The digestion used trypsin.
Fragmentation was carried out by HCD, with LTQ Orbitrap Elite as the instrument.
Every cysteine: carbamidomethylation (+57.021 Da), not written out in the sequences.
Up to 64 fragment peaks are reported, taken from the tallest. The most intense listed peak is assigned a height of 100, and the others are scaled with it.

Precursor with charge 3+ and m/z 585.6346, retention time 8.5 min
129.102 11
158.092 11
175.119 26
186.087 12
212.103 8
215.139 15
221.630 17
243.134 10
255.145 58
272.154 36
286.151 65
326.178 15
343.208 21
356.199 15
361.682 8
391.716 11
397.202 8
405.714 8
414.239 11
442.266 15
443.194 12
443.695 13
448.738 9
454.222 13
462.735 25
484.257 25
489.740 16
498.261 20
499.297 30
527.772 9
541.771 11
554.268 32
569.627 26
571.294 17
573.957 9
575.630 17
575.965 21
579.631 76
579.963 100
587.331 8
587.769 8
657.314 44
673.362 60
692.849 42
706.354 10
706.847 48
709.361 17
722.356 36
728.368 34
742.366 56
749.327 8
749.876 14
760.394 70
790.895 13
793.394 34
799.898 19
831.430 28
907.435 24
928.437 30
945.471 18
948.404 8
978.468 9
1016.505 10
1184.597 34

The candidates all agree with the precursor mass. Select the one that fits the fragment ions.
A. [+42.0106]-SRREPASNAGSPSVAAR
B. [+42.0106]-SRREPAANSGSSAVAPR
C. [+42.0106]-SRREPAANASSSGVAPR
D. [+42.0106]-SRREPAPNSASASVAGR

C
b and y ions matched in the spectrum: 8 for A, 15 for B, 19 for C and 8 for D.

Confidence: 0.99
Peaks accounted for: 175.119 y1+, 343.208 y3+, 499.297 y5+, 673.362 y7+, 760.394 y8+, 831.430 y9+, 945.471 y10+, 1016.505 y11+, 1184.597 y13+, 286.151 b2+, 221.630 b3++, 571.294 b4+, 405.714 b7++, 462.735 b8++, 541.771 b10++, 657.314 b13++, 706.847 b14++, 742.366 b15++, 790.895 b16++, 158.092 y1-NH3+, 255.145 y2-NH3+, 554.268 b4-NH3+, 722.356 b6-NH3+, 361.682 b6-NH3++, 793.394 b7-NH3+, 397.202 b7-NH3++, 907.435 b8-NH3+, 454.222 b8-NH3++, 978.468 b9-NH3+, 489.740 b9-NH3++, 579.631 parent-H2O+++, 579.963 parent-NH3+++, 186.087 int(AN)